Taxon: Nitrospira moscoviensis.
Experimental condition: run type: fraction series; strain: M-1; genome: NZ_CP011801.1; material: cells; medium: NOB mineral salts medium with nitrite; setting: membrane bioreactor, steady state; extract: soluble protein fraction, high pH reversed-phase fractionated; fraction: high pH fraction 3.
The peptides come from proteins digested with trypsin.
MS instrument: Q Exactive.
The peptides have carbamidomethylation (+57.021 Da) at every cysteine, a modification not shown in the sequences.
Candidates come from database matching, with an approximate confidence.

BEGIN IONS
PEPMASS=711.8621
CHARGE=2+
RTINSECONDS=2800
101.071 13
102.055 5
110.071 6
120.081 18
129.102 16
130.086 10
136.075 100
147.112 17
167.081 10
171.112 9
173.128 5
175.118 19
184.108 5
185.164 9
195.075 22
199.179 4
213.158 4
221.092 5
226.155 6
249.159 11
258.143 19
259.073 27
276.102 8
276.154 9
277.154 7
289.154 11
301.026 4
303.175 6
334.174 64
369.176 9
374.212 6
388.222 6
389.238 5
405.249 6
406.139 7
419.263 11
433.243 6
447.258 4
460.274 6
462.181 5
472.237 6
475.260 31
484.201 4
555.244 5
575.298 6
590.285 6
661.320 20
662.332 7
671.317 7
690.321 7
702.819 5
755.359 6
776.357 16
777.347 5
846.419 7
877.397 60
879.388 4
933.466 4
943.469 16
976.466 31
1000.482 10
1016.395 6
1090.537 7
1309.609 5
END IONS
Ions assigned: 175.118 -> y1 +R, 303.175 -> y2 +Q, 374.212 -> y3 +A, 475.260 -> y4 +T, 590.285 -> y5 +D, 661.320 -> y6 +A, 776.357 -> y7 +D, 877.397 -> y8 +T, 976.466 -> y9 +V, 171.112 -> b2 +IG, 334.174 -> b3 +Y, 447.258 -> b4 +L, 419.263 -> a4, 185.164 -> int LV-28, 213.158 -> int LV, 221.092 -> int GY, 249.159 -> int YL-28, 277.154 -> int YL, 433.243 -> int GYLV, 101.071 -> immonium Q, 136.075 -> immonium Y
Matches:
  IGYLVTDADTAQR, very strong, 99%
Chemical formula: C61H99N17O22 | Error: -3.8 ppm | Protein's organism: Nitrospira moscoviensis | Observed mass: 1421.710 Da